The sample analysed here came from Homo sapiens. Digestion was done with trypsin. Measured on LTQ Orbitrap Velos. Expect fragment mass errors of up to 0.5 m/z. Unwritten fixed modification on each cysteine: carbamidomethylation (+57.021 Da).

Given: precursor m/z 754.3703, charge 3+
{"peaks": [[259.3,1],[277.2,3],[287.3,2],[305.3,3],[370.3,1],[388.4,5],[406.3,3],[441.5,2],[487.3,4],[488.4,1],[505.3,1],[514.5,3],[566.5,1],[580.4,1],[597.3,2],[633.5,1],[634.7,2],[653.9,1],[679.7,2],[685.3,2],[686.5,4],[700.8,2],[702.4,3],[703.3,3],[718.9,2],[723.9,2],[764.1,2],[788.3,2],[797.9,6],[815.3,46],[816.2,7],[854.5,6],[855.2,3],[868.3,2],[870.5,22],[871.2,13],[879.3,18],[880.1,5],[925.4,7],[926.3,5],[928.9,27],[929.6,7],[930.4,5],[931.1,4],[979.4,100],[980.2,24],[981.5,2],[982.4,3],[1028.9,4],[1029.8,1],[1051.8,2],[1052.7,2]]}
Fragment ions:
815.3	y_14++
879.3	y_15++ +Q
928.9	y_16++ +V
979.4	y_17++ +T
305.3	b_2 +[+42.0106]-YV
487.3	b_4-H2O
277.2	a_2
702.4	a_6
488.4	b_4-H2O isotope
Suggested sequence: [+42.0106]-YVTVQPYTSQSKDEIGFEK
Match confidence: 35%